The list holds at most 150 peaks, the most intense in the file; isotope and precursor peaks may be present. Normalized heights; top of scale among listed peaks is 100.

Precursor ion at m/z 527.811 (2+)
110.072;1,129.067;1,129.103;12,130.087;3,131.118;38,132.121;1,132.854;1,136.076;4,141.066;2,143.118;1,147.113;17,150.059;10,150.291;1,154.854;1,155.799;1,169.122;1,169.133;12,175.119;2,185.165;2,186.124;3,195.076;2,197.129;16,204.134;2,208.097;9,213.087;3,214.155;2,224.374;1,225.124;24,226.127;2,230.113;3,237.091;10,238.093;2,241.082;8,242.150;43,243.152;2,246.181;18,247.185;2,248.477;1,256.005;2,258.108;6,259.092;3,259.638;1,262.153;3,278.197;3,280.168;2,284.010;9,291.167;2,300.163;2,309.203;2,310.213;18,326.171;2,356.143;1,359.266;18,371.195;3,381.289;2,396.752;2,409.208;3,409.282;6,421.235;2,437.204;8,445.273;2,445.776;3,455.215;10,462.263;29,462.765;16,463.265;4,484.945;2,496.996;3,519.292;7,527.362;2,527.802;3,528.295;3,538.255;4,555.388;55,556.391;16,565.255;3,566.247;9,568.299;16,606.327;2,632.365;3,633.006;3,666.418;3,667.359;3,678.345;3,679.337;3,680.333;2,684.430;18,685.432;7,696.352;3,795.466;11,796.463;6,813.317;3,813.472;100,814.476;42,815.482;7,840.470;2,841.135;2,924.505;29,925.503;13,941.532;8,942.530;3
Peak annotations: {"813.47": "y7", "555.39": "y5", "242.15": "b2", "814.48": "y7 isotope", "462.26": "y8-H2O++", "924.51": "y8-NH3", "225.12": "b2-NH3", "246.18": "y2", "359.27": "y3", "684.43": "y6", "310.21": "int PVI", "147.11": "y1", "197.13": "int PV", "556.39": "y5 isotope", "462.77": "y8-H2O++ isotope", "925.50": "y8-NH3 isotope", "169.13": "int PV-CO", "129.10": "y1-H2O", "795.47": "y7-H2O", "455.22": "int EEPV", "941.53": "y8", "241.08": "int EE-H2O", "815.48": "y7 2nd isotope", "685.43": "y6 isotope", "409.28": "int PVIV", "796.46": "y7-H2O isotope", "258.11": "int QE", "463.27": "y8-H2O++ 2nd isotope", "130.09": "y1-NH3", "371.20": "b3", "230.11": "int QE-CO", "678.35": "b6-H2O", "259.09": "int EE", "278.20": "y5++", "942.53": "y8 isotope", "666.42": "y6-H2O", "696.35": "b6", "679.34": "b6-NH3", "326.17": "int EPV", "226.13": "b2-NH3 isotope", "214.16": "a2", "243.15": "b2 isotope", "247.19": "y2 isotope"}
Likeliest peptide: LQEEPVIVK
Probability correct: 99%
Modified residues: none | Molecular formula: C48H83N11O15 | Theoretical neutral mass: 1053.6070 Da | Order taken from the database: P5-V6

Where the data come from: This sample is of Homo sapiens origin. Fragmented using HCD.